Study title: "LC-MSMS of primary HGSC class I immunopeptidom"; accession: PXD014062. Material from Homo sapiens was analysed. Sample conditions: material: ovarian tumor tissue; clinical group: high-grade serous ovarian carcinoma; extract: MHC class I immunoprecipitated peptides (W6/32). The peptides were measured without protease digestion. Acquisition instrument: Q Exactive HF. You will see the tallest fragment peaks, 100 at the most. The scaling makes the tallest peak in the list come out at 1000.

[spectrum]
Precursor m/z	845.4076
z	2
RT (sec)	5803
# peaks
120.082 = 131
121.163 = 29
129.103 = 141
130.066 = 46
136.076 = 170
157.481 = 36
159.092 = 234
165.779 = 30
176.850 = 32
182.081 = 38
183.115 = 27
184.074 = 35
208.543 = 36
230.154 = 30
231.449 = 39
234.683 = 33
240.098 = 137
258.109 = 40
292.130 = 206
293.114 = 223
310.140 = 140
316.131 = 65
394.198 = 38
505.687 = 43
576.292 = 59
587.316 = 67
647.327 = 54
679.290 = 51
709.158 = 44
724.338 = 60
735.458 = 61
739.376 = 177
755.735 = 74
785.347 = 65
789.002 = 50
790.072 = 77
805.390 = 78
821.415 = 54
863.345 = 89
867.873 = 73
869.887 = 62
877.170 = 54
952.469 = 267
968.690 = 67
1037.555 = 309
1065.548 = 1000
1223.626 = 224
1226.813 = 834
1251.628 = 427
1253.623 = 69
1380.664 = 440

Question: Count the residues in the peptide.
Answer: Peptide length = 13 residues.

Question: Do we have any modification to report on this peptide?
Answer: None to report.

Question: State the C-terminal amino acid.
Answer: Tyrosine [Y].

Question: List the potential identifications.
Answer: RQYQATGFLWEQY, very high, 99%

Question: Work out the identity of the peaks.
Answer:
imm(F) 120.082
imm(Y) 136.076
imm(W) 159.092
y(1) 182.081
internal EQ-H2O 240.098
internal EQ 258.109
y(2)-H2O 292.130
y(2)-NH3 293.114
y(2) 310.140
internal WE 316.131
b(7)-H2O²⁺ 394.198
b(4) 576.292
b(5) 647.327
b(7) 805.390
b(8) 952.469
a(9) 1037.555
b(9) 1065.548
a(10) 1223.626
b(10) 1251.628
b(11) 1380.664

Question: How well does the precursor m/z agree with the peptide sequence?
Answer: A theoretical m/z of 845.4046 puts the error at +3.5 ppm.

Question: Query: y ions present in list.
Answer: y1 and y2.

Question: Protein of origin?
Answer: Mannosyl-oligosaccharide glucosidase (MOGS, Q13724), residues 797 to 809.